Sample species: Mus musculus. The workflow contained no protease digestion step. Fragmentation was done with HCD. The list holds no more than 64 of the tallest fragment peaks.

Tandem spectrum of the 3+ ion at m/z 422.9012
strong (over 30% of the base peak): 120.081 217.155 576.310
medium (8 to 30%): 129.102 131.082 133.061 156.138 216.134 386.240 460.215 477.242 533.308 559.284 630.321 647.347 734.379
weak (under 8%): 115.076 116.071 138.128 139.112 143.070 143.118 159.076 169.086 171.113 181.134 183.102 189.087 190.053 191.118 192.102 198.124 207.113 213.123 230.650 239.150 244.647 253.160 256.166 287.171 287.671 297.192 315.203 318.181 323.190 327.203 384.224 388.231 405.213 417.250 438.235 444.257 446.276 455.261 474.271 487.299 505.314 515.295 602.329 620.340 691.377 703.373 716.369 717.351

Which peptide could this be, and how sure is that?
SKVAFSAVRSTN
Estimated probability: 0.99

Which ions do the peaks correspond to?
133.061 [y1] | 477.242 [y4] | 576.310 [y5] | 647.347 [y6] | 734.379 [y7] | 216.134 [b2] | 315.203 [b3] | 386.240 [b4] | 533.308 [b5] | 620.340 [b6] | 691.377 [b7] | 460.215 [y4-NH3] | 559.284 [y5-NH3] | 630.321 [y6-NH3] | 716.369 [y7-H2O] | 717.351 [y7-NH3] | 198.124 [b2-H2O] | 297.192 [b3-H2O] | 515.295 [b5-H2O] | 602.329 [b6-H2O] | 505.314 [a5] | 131.082 [internal-SA-CO] | 143.118 [internal-VA-CO] | 159.076 [internal-SA] | 171.113 [internal-VA] | 189.087 [internal-ST] | 318.181 [internal-VAF] | 405.213 [internal-VAFS] | 444.257 [internal-VRST] | 446.276 [internal-KVAF] | 120.081 [imm. F]

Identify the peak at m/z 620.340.
The peak at m/z 620.340 is the ion b6, which here means the first 6 residues (SKVAFS), charge 1+.

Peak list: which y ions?
y1, y4, y5, y6 and y7.